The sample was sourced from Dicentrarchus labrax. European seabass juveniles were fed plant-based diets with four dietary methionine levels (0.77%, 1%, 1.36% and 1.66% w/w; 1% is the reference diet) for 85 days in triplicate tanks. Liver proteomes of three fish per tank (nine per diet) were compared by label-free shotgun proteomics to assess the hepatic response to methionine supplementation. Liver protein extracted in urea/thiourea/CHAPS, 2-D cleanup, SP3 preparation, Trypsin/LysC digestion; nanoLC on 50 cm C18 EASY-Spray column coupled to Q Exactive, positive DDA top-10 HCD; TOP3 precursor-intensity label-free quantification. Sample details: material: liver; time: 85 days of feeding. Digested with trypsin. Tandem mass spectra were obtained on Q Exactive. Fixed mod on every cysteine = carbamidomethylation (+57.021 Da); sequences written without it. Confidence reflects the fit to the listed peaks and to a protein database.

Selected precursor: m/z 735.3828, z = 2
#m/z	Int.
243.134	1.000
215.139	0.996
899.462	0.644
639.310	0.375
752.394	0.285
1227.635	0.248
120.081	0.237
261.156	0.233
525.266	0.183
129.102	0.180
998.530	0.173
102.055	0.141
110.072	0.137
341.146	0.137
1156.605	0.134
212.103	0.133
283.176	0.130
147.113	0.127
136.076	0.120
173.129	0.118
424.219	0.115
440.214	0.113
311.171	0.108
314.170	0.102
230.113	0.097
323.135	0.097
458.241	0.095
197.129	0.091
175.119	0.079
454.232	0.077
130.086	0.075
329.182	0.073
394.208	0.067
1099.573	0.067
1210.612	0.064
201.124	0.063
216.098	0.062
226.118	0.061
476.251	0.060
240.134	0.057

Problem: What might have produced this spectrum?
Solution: LEAGTVFINTYNK
Confidence in the match: 0.99

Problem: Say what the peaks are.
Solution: 102.055 E immonium, 120.081 F immonium, 129.102 y1-H2O, 130.086 y1-NH3, 136.076 Y immonium, 147.113 y1, 173.129 int(TV-CO), 201.124 int(TV), 212.103 int(AGT-H2O), 215.139 a2, 216.098 int(NT), 230.113 int(AGT), 243.134 b2, 261.156 y2, 311.171 int(INT-H2O), 314.170 b3, 329.182 int(INT), 424.219 y3, 454.232 b5-H2O, 476.251 int(FINT), 525.266 y4, 639.310 y5, 752.394 y6, 899.462 y7, 998.530 y8, 1099.573 y9, 1156.605 y10, 1210.612 y11-NH3, 1227.635 y11

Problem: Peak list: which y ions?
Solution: y1, y2, y3, y4, y5, y6, y7, y8, y9, y10 and y11.